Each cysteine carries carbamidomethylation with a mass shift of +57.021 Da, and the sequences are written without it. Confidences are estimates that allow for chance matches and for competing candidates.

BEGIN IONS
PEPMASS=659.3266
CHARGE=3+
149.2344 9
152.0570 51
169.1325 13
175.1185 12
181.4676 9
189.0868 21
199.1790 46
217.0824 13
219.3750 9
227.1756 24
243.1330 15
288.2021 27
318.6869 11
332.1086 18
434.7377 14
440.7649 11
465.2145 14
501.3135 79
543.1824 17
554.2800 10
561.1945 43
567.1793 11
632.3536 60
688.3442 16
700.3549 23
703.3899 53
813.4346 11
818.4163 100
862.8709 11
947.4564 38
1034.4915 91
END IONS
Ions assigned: [(175.1185, "y1+ +R"), (288.2021, "y2+ +L"), (501.3135, "y4+ +NV"), (632.3536, "y5+ +M"), (703.3899, "y6+ +A"), (818.4163, "y7+ +D"), (947.4564, "y8+ +E"), (1034.4915, "y9+ +S"), (227.1756, "b2+ +LL"), (700.3549, "b6+"), (813.4346, "b7+ +L"), (554.2800, "b5-H2O+"), (199.1790, "a2+"), (189.0868, "internal-ES-CO"), (217.0824, "internal-ES"), (243.1330, "internal-LE"), (332.1086, "internal-SED")]
Best match: LLEESQLESEDAMNVLR
Reliability: 0.99
PTMs: none
Calculated mass: 1974.9568 Da
Precursor mass error: +0.6 ppm
Cleavages seen: 11 of 16
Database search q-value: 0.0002
Protein: Paramyosin (unc-15, P10567)
Protein positions: 104-120
Taxon: Caenorhabditis elegans
Observed mass: 1974.958 Da

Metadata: Material from Caenorhabditis elegans was analysed. Sample details: material: whole worm lysate, RNA bait pulldown; time: gravid adult; medium: NGM plates with E. coli HB101. The protease used was trypsin. Instrument = Q Exactive. Note that fragments of known charge are reported as if singly charged.